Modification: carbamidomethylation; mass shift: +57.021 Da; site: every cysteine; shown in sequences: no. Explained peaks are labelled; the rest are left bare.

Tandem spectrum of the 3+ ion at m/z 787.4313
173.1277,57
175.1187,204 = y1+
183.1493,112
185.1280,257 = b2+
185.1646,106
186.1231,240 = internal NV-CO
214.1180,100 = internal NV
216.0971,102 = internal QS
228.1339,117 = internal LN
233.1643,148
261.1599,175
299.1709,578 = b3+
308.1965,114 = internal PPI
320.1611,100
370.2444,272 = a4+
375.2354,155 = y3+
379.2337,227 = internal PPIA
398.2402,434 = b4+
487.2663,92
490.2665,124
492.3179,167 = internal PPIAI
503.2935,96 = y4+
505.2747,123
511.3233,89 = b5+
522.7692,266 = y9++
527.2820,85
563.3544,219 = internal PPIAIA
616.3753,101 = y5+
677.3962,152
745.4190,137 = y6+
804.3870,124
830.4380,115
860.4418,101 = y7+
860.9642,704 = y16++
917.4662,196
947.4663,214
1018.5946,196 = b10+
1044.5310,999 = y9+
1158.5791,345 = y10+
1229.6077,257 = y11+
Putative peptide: ALNVIEPPIAIANPSDELQSIR, probability 99%
Elemental formula: C104H174N28O34; Theoretical neutral mass: 2359.2747 Da; Precursor error: -1.1 ppm; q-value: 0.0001; Precursor neutral mass: 2359.272 Da

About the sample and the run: The sample was taken from Trichoplax sp. H2. Conditions of this sample: material: whole animals. The protease used was trypsin. Acquisition details: instrument Q Exactive, fragmentation HCD.